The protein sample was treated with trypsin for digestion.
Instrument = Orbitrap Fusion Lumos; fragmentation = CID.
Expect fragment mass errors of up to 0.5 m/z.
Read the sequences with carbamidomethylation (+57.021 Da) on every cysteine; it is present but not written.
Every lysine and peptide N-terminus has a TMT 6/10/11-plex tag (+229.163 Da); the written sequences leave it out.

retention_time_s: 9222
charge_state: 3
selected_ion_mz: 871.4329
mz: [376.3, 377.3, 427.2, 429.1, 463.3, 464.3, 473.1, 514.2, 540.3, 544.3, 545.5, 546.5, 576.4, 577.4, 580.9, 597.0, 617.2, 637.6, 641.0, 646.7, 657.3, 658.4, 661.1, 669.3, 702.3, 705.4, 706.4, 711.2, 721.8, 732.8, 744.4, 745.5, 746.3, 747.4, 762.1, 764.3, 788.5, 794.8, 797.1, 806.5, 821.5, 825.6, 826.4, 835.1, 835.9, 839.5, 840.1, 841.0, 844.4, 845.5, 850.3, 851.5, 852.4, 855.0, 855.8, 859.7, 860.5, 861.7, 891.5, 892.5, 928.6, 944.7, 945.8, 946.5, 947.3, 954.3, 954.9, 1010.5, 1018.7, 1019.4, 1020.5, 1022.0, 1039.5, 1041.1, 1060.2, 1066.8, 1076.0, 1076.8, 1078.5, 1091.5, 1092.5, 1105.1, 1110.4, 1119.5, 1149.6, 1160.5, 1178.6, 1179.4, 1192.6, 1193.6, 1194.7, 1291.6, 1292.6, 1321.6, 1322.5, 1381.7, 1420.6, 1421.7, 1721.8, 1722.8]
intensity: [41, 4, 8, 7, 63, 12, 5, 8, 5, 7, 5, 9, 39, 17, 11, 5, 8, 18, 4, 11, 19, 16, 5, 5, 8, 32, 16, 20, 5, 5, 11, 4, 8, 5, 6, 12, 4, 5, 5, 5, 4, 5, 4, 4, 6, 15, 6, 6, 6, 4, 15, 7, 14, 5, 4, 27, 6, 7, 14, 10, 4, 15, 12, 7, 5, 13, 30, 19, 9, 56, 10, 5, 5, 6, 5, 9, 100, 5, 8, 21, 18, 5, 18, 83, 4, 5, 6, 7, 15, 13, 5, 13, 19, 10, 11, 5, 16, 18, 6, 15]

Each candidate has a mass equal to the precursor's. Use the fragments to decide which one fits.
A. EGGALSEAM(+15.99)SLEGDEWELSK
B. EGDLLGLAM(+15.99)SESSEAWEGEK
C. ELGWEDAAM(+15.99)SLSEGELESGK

A, i.e. EGGALSEAM(+15.99)SLEGDEWELSK. Matches (b and y ions) = 21 for A, 3 for B and 5 for C.

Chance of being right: 0.99
Annotation: 376.3 (y1); 377.3 (y1 isotope); 463.3 (y2); 464.3 (y2 isotope); 544.3 (b4); 546.5 (b9^2); 576.4 (y3); 577.4 (y3 isotope); 580.9 (b10-H2O^2); 597.0 (y8^2); 637.6 (b11-H2O^2); 646.7 (b11^2); 657.3 (b5); 705.4 (y4); 706.4 (y4 isotope); 711.2 (b12^2); 744.4 (b6); 745.5 (b6 isotope); 835.1 (y12^2); 852.4 (b15-H2O^2); 891.5 (y5); 892.5 (y5 isotope); 954.3 (b16^2); 1019.4 (b17^2); 1076.0 (b18^2); 1091.5 (b9); 1092.5 (b9 isotope); 1119.5 (b19^2); 1178.6 (b10); 1192.6 (y8); 1193.6 (y8 isotope); 1291.6 (b11); 1321.6 (y9); 1322.5 (y9 isotope); 1420.6 (b12); 1721.8 (b15); 1722.8 (y13-NH3)